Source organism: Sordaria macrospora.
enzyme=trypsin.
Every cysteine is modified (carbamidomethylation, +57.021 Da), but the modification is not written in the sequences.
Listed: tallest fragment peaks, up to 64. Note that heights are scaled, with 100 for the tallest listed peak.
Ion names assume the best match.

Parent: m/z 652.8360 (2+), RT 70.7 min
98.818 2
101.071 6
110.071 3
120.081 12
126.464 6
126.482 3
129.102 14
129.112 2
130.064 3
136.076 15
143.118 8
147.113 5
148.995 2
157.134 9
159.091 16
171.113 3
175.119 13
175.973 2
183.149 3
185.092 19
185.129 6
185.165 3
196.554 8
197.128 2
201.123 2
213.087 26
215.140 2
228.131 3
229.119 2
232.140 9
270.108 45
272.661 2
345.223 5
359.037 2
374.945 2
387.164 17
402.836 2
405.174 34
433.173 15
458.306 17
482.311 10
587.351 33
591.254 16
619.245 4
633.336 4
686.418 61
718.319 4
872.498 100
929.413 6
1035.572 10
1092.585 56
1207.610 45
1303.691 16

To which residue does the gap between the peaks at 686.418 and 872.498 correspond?
Gap of 186.080 observed, consistent with residue mass 186.079 for tryptophan (W).

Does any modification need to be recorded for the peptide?
Modifications to report: none.

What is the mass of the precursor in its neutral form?
M = (m/z − 1.00728) × 2 = 1303.657 Da.

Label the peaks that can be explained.
- y1, 175.119
- y2, 232.140
- y3, 345.223
- y4, 458.306
- y5, 587.351
- y6, 686.418
- y7, 872.498
- y9, 1092.585
- y10, 1207.610
- b2, 213.087
- b3, 270.108
- b4, 433.173
- b5, 619.245
- b6, 718.319
- a2, 185.092
- a4, 405.174
- a5, 591.254
- int. IG-CO, 143.118
- int. IG, 171.113
- int. VE-CO, 201.123
- int. VE, 229.119
- imm(R), 129.112
- imm(Y), 136.076
- imm(W), 159.091

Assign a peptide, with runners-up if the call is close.
PDGYWVEIIGR (confidence 0.99)